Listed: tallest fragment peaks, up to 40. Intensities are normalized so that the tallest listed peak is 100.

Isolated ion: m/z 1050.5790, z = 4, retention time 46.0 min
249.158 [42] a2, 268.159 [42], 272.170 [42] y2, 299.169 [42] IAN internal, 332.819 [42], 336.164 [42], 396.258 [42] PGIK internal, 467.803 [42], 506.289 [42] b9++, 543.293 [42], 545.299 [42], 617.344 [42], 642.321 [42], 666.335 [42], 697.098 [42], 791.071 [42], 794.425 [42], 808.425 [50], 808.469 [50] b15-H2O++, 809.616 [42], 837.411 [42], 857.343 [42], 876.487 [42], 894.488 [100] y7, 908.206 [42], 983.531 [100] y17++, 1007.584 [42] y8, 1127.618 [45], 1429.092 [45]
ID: YLPGIKLPENLIANPDVVSTVEGADLLVFNIPHQFLPR
Certainty: 60%
Close rivals: n/a

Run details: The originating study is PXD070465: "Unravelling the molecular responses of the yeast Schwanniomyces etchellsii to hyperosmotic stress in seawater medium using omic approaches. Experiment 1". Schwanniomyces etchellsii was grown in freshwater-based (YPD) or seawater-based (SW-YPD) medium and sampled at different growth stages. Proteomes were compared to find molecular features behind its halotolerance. Sample details: organism: Schwanniomyces etchellsii; strain: CECT 11406; material: yeast cells. Protein cleavage by trypsin. The spectra were recorded on TripleTOF 6600+.